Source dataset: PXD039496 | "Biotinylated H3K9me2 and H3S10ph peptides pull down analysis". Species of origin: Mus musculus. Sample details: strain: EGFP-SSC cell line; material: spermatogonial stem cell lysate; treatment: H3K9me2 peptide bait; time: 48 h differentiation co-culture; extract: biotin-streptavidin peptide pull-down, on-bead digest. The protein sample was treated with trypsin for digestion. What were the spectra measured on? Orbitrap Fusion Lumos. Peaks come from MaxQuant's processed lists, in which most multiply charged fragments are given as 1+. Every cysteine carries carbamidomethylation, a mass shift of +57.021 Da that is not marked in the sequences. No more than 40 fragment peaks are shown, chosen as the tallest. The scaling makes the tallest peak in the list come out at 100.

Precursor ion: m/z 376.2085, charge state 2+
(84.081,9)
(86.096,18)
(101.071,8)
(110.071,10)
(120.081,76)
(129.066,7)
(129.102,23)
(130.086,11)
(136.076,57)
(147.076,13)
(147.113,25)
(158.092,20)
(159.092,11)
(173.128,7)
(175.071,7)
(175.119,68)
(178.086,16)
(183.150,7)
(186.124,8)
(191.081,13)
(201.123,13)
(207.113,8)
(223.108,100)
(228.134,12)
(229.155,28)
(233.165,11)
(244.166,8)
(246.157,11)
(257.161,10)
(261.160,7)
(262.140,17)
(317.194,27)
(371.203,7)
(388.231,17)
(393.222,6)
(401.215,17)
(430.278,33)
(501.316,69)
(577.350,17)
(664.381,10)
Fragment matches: 86.096 -> immonium L/I; 120.081 -> immonium F; 147.076 -> a2; 158.092 -> y1-NH3; 175.071 -> b2; 175.119 -> y1; 246.157 -> y2; 317.194 -> y3; 430.278 -> y4; 577.350 -> y5; 664.381 -> y6
Likeliest peptide: SSFLAAR
Estimated probability: 0.99
Theoretical neutral mass: 750.4024 Da
Error: +0.0 ppm
Bond coverage: 6 of 6
Source protein: Nucleolar protein 6 (Nol6, Q8R5K4)
Residues: 941-947
Protein's organism: Mus musculus
Neutral mass: 750.402 Da